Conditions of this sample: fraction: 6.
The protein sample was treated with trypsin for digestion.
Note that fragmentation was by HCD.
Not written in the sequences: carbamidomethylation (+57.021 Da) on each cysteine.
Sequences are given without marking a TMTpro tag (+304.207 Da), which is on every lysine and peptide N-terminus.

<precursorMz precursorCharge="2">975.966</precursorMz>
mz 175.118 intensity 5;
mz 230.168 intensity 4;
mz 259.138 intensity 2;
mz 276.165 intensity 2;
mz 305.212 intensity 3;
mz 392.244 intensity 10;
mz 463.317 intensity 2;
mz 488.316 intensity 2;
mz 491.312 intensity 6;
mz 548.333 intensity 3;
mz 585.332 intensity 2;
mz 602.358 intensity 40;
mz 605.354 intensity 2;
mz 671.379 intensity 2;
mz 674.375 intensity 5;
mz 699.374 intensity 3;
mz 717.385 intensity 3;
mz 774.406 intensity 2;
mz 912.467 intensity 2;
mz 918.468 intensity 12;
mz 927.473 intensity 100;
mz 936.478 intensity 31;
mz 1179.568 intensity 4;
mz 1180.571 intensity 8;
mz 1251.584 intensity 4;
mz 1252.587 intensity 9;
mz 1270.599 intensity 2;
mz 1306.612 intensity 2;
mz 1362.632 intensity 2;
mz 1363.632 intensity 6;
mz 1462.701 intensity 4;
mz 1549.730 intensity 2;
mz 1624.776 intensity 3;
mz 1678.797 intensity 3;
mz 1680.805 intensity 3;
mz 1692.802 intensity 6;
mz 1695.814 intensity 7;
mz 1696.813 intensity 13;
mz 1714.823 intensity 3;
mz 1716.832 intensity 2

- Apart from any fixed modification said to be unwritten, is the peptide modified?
  Yes. Modification entry: phosphorylation on S5.

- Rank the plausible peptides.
  SVGGS[Phospho]GGGSFGDNLVTR
Estimated confidence: 0.98
Could also be: n/a

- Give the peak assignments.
  175.118 is y1; 276.165 is y2; 488.316 is y4; 602.358 is y5; 717.385 is y6; 774.406 is y7; 1179.568 is y12; 392.244 is b1; 491.312 is b2; 548.333 is b3; 605.354 is b4; 259.138 is y2-NH3; 585.332 is y5-NH3; 699.374 is y6-H2O; 1362.632 is y15-H3PO4; 674.375 is b5-H3PO4; 1251.584 is b12-H3PO4; 463.317 is a2; 305.212 is intact tag